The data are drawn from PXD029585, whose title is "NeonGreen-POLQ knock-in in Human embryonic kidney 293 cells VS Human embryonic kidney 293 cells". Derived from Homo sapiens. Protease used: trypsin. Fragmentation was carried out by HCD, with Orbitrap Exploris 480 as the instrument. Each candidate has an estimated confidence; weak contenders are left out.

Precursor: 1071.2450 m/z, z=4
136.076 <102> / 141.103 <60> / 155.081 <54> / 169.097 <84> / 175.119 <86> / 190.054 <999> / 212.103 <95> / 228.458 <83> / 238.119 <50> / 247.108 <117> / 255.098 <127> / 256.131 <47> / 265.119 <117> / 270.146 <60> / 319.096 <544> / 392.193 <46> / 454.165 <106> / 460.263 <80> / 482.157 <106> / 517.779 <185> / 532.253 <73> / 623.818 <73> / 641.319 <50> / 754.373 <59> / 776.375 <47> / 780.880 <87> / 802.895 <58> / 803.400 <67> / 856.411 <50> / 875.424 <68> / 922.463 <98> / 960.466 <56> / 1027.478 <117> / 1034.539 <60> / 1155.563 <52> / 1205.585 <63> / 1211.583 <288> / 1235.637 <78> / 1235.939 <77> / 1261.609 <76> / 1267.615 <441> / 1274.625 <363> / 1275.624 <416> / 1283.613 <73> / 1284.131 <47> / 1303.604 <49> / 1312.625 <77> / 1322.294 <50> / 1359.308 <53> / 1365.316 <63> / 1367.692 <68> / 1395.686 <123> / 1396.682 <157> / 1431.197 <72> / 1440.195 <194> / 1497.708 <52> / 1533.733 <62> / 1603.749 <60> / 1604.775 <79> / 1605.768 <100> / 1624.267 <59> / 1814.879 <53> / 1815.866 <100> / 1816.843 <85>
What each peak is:
- y1 +R, 175.119
- y3 +RE, 460.263
- y8, 1034.539
- y8²⁺, 517.779
- y10²⁺ +PD, 623.818
- y13²⁺ +GQE, 780.880
- y22²⁺, 1283.613
- y27²⁺, 1440.195
- y27³⁺, 960.466
- y28²⁺ +D, 1497.708
- y33³⁺, 1155.563
- y35²⁺ +PA, 1816.843
- y35³⁺, 1211.583
- y37³⁺ +PA, 1267.615
- b1 +[Acetyl]-M[Oxidation], 190.054
- b2 +E, 319.096
- b3 +Y, 482.157
- y22-H2O²⁺, 1274.625
- y23-NH3²⁺, 1303.604
- y27-H2O²⁺, 1431.197
- y31-NH3²⁺, 1624.267
- b2-CH4SO, 255.098
- a3, 454.165
- int(PA-CO), 141.103
- int(GP), 155.081
- int(PA), 169.097
- int(PAT), 270.146
- Y immonium, 136.076
Proposed peptides:
  [Acetyl]-M[Oxidation]EYPAPATVQAADGGAAGPYSSSELLEGQEPDGVRFDRER, probability 90%
Modified residues: acetylation on the N-terminus and oxidation on M1 | Explained intensity: 60% | Bonds covered: 13 of 39 | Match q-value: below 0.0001 | Source protein: Zinc finger protein 346 (ZNF346, Q9UL40) | Neutral mass: 4280.951 Da